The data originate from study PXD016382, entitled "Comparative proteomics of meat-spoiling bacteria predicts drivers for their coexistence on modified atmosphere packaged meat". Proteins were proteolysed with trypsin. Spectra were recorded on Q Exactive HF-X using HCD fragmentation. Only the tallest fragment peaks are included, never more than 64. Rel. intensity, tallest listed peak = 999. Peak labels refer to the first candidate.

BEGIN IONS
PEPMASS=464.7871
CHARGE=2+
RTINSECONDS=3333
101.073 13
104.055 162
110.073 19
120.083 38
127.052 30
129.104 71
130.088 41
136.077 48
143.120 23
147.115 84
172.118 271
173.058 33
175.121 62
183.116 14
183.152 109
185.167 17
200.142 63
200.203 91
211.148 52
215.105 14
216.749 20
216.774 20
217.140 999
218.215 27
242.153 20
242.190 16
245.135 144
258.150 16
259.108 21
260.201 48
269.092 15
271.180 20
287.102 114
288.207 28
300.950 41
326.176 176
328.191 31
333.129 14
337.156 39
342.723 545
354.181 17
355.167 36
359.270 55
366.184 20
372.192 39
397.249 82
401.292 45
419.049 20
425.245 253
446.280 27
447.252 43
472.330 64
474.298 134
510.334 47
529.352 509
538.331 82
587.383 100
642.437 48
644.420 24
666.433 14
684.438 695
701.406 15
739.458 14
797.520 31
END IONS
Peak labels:
147.12,y1+ +K
260.20,y2+ +L
359.27,y3+ +V
474.30,y4+ +D
587.38,y5+ +I
684.44,y6+ +P
342.72,y6++
797.52,y7+ +L
245.14,b2+ +ML
129.10,y1-H2O+
130.09,y1-NH3+
242.19,y2-H2O+
666.43,y6-H2O+
217.14,a2+
183.15,int LP-CO
211.15,int LP
215.11,int DV
326.18,int PID
328.19,int IDV
425.25,int PIDV
538.33,int PIDVL
104.06,imm. M
Candidate: MLPIDVLK
ID confidence: very high, 99%
Modifications: none
Elemental formula: C43H77N9O11S
Monoisotopic mass: 927.5463 Da
Bond coverage: 7 of 7
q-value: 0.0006
Source protein: EAL domain-containing protein (RAK27_01445, A0AAW9K4R6)
Protein positions: 167-174
Species: Carnobacterium maltaromaticum
Neutral mass: 927.560 Da
Order taken from the database: none